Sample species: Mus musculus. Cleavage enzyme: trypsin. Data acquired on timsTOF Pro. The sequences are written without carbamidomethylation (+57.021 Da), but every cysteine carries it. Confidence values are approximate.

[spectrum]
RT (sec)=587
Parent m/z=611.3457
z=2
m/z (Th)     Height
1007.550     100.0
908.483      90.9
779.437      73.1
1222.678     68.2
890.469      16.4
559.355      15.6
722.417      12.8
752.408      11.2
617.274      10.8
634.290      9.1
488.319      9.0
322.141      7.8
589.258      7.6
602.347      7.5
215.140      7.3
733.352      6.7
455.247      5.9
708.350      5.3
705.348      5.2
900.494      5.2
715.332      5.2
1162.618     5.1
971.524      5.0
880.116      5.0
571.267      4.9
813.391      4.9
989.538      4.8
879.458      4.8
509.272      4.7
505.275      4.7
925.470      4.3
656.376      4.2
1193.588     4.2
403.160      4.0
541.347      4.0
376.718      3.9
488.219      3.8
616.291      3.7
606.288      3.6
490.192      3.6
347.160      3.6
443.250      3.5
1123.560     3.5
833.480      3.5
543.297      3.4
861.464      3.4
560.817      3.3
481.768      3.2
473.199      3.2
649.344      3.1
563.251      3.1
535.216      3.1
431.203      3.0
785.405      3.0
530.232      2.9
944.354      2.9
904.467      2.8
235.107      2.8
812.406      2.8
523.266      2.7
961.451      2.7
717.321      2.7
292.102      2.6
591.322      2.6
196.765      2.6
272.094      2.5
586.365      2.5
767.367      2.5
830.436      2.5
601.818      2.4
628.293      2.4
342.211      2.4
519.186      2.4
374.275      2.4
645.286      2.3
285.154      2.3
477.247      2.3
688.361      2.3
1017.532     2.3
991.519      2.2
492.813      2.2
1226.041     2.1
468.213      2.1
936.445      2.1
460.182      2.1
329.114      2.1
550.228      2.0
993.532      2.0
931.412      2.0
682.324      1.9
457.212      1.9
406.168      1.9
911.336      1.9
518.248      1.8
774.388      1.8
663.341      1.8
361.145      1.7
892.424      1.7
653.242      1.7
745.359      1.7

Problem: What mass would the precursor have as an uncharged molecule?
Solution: It comes to 1220.677 Da, via (m/z − 1.00728) × 2.

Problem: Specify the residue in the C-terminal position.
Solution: Lysine, written K.

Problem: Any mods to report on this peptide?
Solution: The answer is no.

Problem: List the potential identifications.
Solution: TIVEGYANVKK - 0.99

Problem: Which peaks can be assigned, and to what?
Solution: 374.275 y3, 488.319 y4, 559.355 y5, 722.417 y6, 779.437 y7, 908.483 y8, 1007.550 y9, 560.817 y10 2+, 215.140 b2, 443.250 b4, 663.341 b6, 890.469 y8-H2O, 989.538 y9-H2O, 602.347 p-H2O 2+, 235.107 internal-YA, 285.154 internal-ANV, 342.211 internal-NVK, 406.168 internal-GYAN

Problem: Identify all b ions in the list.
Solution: b2, b4 and b6.